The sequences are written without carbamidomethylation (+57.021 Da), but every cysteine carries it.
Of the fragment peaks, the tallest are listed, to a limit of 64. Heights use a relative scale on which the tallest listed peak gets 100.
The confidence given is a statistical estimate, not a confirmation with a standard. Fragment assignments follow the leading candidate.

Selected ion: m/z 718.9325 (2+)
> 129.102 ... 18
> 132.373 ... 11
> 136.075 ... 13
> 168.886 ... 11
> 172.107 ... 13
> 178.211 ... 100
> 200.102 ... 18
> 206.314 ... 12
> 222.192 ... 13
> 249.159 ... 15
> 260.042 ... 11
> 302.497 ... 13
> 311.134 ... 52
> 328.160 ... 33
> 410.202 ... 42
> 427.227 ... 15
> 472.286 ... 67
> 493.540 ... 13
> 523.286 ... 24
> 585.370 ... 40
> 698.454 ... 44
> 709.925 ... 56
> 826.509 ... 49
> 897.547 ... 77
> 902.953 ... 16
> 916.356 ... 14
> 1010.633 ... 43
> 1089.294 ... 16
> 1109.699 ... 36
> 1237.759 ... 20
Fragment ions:
y4 472.286
y5 585.370
y6 698.454
y7 826.509
y8 897.547
y9 1010.633
y10 1109.699
y11 1237.759
b2 200.102
b3 328.160
b4 427.227
b3-NH3 311.134
b4-NH3 410.202
b5-NH3 523.286
a2 172.107
precursor-H2O++ 709.925
Candidate: QAQVLAQILPTVR
Conf.: almost certain, 99%
Modified residues: none; Elemental formula: C64H113N19O18; Calculated mass: 1435.8511 Da; Bonds covered: 8 of 12; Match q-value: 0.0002; Taxon: Mycolicibacterium smegmatis; Order not fixed by the main ion series: Q1-A2, P10-R13

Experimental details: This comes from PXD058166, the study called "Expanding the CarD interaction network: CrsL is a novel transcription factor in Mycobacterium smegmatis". The specimen is from Mycolicibacterium smegmatis. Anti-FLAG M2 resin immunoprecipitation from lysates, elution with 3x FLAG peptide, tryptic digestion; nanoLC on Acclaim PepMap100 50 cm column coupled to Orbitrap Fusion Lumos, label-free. Sample details: material: cells; genotype: wild type (untagged); time: stationary phase (24 h); medium: Middlebrook 7H9 with 0.2% glycerol and 0.05% Tween 80; extract: anti-FLAG immunoprecipitation eluate. Digestion protease: trypsin. Run on Orbitrap Fusion Lumos, fragmented with HCD.